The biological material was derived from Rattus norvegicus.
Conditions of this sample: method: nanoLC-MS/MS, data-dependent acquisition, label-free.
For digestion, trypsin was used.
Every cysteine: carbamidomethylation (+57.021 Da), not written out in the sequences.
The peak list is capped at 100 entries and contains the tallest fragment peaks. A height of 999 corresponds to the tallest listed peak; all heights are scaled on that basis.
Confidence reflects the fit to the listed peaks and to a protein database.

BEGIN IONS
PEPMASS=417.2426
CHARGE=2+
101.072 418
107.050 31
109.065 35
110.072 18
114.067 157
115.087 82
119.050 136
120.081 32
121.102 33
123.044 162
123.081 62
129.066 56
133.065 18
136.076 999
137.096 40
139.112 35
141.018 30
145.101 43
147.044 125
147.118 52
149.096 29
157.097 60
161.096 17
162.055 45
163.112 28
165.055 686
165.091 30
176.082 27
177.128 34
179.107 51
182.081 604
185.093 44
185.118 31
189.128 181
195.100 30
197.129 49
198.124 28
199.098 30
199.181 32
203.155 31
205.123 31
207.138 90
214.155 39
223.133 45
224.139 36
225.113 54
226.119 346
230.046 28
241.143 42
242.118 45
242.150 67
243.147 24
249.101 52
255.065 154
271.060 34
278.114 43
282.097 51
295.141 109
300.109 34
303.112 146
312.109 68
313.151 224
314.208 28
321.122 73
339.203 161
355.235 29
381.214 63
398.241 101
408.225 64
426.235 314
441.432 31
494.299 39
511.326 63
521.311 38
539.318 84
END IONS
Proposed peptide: SPQLLIY, probability 80%; or SPQLLLY, probability 5%; or SPQILIY, probability 5%
Neutral mass: 832.471 Da
Assigned peaks (top candidate):
182.081  y1
185.093  b2
313.151  b3
426.235  b4
539.318  b5
295.141  b3-H2O
408.225  b4-H2O
521.311  b5-H2O
157.097  a2
398.241  a4
511.326  a5
339.203  internal PQL
355.235  internal QLL
101.072  imm. Q
136.076  imm. Y